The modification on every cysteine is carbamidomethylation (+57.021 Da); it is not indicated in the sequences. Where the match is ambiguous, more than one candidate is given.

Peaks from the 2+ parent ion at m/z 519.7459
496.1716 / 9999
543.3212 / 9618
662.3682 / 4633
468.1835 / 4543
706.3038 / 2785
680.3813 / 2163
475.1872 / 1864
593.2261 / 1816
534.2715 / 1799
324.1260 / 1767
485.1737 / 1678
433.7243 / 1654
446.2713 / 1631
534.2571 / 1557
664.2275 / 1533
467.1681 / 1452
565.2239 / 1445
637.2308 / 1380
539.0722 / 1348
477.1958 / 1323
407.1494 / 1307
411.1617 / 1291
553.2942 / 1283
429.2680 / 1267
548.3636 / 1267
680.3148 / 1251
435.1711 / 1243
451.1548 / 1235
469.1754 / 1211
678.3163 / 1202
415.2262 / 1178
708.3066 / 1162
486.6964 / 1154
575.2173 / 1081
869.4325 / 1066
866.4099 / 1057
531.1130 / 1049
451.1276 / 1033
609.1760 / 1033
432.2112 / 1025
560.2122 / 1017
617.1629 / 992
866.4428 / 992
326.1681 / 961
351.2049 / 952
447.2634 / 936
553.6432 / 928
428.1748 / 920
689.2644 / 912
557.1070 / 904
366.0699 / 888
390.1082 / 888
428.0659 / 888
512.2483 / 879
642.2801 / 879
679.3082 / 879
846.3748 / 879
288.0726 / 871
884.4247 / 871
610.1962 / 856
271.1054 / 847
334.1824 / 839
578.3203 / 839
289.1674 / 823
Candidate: GDDAHPLWK, 98%
PTMs: none
Molecular formula: C47H67N13O14
Explained intensity: 34%
Observed mass: 1037.477 Da
Order not fixed by the main ion series: G1-D2, D3-A4, W8-K9
Labelled peaks:
496.1716 / 9999 "b5"
543.3212 / 9618 "y4"
662.3682 / 4633 "none"
468.1835 / 4543 "none"
706.3038 / 2785 "b7"
680.3813 / 2163 "y5"
475.1872 / 1864 "none"
593.2261 / 1816 "b6"
534.2715 / 1799 "none"
324.1260 / 1767 "int. DAH"
485.1737 / 1678 "none"
433.7243 / 1654 "y7++"
446.2713 / 1631 "y3"
534.2571 / 1557 "none"
664.2275 / 1533 "none"
467.1681 / 1452 "none"
565.2239 / 1445 "none"
637.2308 / 1380 "none"
539.0722 / 1348 "none"
477.1958 / 1323 "none"
407.1494 / 1307 "none"
411.1617 / 1291 "none"
553.2942 / 1283 "none"
429.2680 / 1267 "none"
548.3636 / 1267 "none"
680.3148 / 1251 "none"
435.1711 / 1243 "none"
451.1548 / 1235 "none"
469.1754 / 1211 "none"
678.3163 / 1202 "a7"
415.2262 / 1178 "none"
708.3066 / 1162 "none"
486.6964 / 1154 "none"
575.2173 / 1081 "b6-H2O"
869.4325 / 1066 "none"
866.4099 / 1057 "none"
531.1130 / 1049 "none"
451.1276 / 1033 "none"
609.1760 / 1033 "none"
432.2112 / 1025 "none"
560.2122 / 1017 "none"
617.1629 / 992 "none"
866.4428 / 992 "y7"
326.1681 / 961 "none"
351.2049 / 952 "none"
447.2634 / 936 "none"
553.6432 / 928 "none"
428.1748 / 920 "none"
689.2644 / 912 "none"
557.1070 / 904 "none"
366.0699 / 888 "none"
390.1082 / 888 "none"
428.0659 / 888 "none"
512.2483 / 879 "none"
642.2801 / 879 "none"
679.3082 / 879 "none"
846.3748 / 879 "none"
288.0726 / 871 "none"
884.4247 / 871 "none"
610.1962 / 856 "none"
271.1054 / 847 "none"
334.1824 / 839 "none"
578.3203 / 839 "none"
289.1674 / 823 "none"

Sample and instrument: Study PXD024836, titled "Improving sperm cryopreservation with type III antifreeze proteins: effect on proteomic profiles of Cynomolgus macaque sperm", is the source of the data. Experimental condition: organism: Macaca fascicularis; material: sperm. enzyme=trypsin. What were the spectra measured on? timsTOF Pro.